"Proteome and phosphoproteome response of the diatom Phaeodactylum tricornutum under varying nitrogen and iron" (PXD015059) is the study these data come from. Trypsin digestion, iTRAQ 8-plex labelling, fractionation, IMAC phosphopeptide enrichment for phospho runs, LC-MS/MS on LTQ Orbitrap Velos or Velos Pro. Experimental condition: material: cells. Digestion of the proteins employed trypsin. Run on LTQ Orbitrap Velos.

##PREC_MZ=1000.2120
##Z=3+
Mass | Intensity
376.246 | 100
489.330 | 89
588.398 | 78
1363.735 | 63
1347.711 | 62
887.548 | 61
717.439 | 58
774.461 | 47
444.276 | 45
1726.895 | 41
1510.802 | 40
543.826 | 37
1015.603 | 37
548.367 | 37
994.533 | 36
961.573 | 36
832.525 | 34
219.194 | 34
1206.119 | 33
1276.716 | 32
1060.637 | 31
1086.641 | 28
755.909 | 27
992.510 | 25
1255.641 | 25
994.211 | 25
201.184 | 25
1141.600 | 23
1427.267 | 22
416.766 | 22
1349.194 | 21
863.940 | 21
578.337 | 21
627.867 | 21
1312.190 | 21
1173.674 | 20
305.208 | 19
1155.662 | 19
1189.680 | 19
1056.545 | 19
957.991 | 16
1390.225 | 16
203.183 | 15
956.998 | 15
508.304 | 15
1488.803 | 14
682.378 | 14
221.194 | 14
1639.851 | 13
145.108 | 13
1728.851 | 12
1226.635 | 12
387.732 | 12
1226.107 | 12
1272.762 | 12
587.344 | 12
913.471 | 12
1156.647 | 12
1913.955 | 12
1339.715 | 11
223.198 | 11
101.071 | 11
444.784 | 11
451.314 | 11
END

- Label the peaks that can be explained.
  y1 +K[iTRAQ8plex] at 451.31, y2 +P at 548.37, y5 +GAR at 832.53, y5²⁺ at 416.77, y6 +E at 961.57, y7 +V at 1060.64, y8 +E at 1189.68, y9 +S at 1276.72, y10 +S at 1363.74, y10²⁺ at 682.38, y11 +F at 1510.80, y11²⁺ at 755.91, y12 +E at 1639.85, y13 +S at 1726.90, y13²⁺ at 863.94, y14²⁺ +V at 913.47, y15²⁺ +S at 957.00, y16²⁺ +A at 992.51, y17²⁺ +Q at 1056.55, y19²⁺ +GL at 1141.60, y20²⁺ +E at 1206.12, y21²⁺ +V at 1255.64, y22²⁺ +I at 1312.19, b1 +[iTRAQ8plex]-A at 376.25, b2 +I at 489.33, b3 +V at 588.40, b4 +E at 717.44, b5 +G at 774.46, b6 +L at 887.55, b7 +Q at 1015.60, b8 +A at 1086.64, b9 +S at 1173.67, b10 +V at 1272.76, b12 +SE at 1488.80, b21²⁺ at 1226.11, b9-H2O at 1155.66, b9-NH3 at 1156.65, precursor-H2O³⁺ at 994.21, precursor-NH3³⁺ at 994.53, Imm-Q at 101.07

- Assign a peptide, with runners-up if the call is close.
  [iTRAQ8plex]-AIVEGLQASVSEFSSEVEGARPK[iTRAQ8plex]
Conf.: 0.99

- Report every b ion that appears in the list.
  b1, b2, b3, b4, b5, b6, b7, b8, b9, b10, b12 and b21.

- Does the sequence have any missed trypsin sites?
  Missed sites: 0.

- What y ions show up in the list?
  y1, y2, y5, y6, y7, y8, y9, y10, y11, y12, y13, y14, y15, y16, y17, y19, y20, y21 and y22.

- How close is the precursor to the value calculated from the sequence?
  Calculation gives m/z 1000.2150, hence an error of -3.0 ppm.